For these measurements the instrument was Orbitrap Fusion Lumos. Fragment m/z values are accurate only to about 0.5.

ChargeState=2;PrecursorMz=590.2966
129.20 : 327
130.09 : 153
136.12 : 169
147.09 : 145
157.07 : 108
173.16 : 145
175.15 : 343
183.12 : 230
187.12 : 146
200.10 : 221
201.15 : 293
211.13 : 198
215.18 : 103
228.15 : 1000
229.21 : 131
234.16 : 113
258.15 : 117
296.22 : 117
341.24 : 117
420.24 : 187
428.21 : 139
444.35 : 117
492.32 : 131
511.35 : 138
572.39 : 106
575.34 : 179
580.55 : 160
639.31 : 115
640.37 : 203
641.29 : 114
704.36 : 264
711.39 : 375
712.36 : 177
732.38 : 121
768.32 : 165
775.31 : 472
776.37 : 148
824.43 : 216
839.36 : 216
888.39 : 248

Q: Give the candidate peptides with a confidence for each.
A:
- INIAEM(ox)AVM(ox)R, 0.99

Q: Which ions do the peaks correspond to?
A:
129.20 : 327 [?]
130.09 : 153 [?]
136.12 : 169 [?]
147.09 : 145 [?]
157.07 : 108 [y1-H2O]
173.16 : 145 [?]
175.15 : 343 [y1]
183.12 : 230 [?]
187.12 : 146 [?]
200.10 : 221 [a2]
201.15 : 293 [?]
211.13 : 198 [b2-NH3]
215.18 : 103 [?]
228.15 : 1000 [b2]
229.21 : 131 [?]
234.16 : 113 [?]
258.15 : 117 [?]
296.22 : 117 [?]
341.24 : 117 [b3]
420.24 : 187 [y7++]
428.21 : 139 [?]
444.35 : 117 [?]
492.32 : 131 [y4]
511.35 : 138 [?]
572.39 : 106 [?]
575.34 : 179 [?]
580.55 : 160 [?]
639.31 : 115 [y5]
640.37 : 203 [?]
641.29 : 114 [?]
704.36 : 264 [?]
711.39 : 375 [?]
712.36 : 177 [?]
732.38 : 121 [?]
768.32 : 165 [y6]
775.31 : 472 [?]
776.37 : 148 [?]
824.43 : 216 [?]
839.36 : 216 [y7]
888.39 : 248 [?]

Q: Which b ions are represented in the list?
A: b2 and b3.